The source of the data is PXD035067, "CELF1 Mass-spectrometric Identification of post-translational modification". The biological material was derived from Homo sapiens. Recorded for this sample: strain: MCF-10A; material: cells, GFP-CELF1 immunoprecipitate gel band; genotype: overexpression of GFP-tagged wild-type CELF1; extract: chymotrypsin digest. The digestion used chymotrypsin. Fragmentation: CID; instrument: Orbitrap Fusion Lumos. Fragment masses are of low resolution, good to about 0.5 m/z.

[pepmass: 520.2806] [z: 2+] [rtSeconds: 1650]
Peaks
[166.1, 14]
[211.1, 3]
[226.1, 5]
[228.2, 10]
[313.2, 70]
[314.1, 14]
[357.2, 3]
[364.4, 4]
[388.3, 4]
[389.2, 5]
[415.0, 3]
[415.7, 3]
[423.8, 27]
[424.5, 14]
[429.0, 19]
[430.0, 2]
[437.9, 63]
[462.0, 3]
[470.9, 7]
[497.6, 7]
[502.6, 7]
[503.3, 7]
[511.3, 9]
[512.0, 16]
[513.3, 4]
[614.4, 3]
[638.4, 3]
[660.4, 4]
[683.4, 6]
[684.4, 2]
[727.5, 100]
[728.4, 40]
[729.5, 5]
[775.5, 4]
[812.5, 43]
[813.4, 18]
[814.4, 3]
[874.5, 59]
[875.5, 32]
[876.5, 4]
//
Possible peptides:
  VQERTIFF, 0.99
Elemental formula: C49H74N12O13; Monoisotopic mass: 1038.5498 Da; Error: -3.1 ppm; Share of listed intensity explained: 75%; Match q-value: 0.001; Protein's organism: Aequorea victoria; Observed mass: 1038.547 Da
Assignments: 166.1 = y1 +F, 313.2 = y2 +F, 683.4 = y5 +RTI, 812.5 = y6 +E, 470.9 = y7(2+) +Q, 228.2 = b2 +VQ, 357.2 = b3 +E, 513.3 = b4 +R, 614.4 = b5 +T, 727.5 = b6 +I, 874.5 = b7 +F, 437.9 = b7(2+), 211.1 = b2-NH3, 511.3 = precursor-H2O(2+), 684.4 = y5 M+1, 728.4 = b6 M+1, 813.4 = y6 M+1, 875.5 = b7 M+1